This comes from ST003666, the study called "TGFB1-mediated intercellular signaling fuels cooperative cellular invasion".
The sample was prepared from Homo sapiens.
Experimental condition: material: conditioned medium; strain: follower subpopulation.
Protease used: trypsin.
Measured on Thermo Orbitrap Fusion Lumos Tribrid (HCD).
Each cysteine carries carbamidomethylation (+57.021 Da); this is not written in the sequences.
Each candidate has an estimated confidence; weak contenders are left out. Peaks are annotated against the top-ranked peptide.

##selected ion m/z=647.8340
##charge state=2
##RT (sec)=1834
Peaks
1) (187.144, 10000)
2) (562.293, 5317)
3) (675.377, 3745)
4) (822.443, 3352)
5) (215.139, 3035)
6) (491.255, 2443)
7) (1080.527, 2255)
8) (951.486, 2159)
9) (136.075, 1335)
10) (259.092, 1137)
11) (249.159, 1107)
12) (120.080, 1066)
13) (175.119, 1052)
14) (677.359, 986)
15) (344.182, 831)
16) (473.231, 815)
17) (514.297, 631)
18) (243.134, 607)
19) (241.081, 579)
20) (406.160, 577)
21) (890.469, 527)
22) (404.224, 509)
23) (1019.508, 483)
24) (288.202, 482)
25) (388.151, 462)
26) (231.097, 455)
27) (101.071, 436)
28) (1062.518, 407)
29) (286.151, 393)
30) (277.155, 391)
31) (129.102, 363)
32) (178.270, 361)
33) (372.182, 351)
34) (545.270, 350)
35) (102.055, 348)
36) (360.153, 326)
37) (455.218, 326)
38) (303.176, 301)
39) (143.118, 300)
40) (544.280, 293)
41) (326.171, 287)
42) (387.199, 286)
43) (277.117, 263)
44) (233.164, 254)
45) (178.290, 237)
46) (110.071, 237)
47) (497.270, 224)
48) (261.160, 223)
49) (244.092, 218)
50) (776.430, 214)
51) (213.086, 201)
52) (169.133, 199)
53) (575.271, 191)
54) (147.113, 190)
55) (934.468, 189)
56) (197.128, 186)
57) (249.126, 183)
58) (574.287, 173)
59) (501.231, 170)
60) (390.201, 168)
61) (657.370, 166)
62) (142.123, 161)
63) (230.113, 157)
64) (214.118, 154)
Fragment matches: 187.144 -> a2 | 562.293 -> y5 | 675.377 -> y6 | 822.443 -> y7 | 215.139 -> b2 | 491.255 -> y4 | 1080.527 -> y9 | 951.486 -> y8 | 259.092 -> EE internal | 120.080 -> immonium F | 175.119 -> y1 | 344.182 -> b3 | 243.134 -> LE internal | 241.081 -> EE-H2O internal | 406.160 -> EEF internal | 404.224 -> y3 | 388.151 -> EEF-H2O internal | 231.097 -> EE-CO internal | 101.071 -> immonium Q | 1062.518 -> y9-H2O | 286.151 -> y2-NH3 | 545.270 -> y5-NH3 | 102.055 -> immonium E | 303.176 -> y2 | 544.280 -> y5-H2O | 326.171 -> b3-H2O | 387.199 -> y3-NH3 | 277.117 -> EF internal | 233.164 -> FL-CO internal | 261.160 -> FL internal | 934.468 -> y8-NH3 | 197.128 -> b2-H2O | 390.201 -> EFL internal | 657.370 -> y6-H2O | 230.113 -> TQ internal
Peptide call: TLEEFLASTQR
Conf.: 0.99
Other possibilities: nothing close
Mods: none
Formula: C56H91N15O20
Calculated monoisotopic mass: 1293.6565 Da
Precursor mass error: -2.3 ppm
Intensity explained: 79%
Bond coverage: 9 of 10
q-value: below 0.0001
Neutral mass: 1293.653 Da
Termini: one end was not made by the enzyme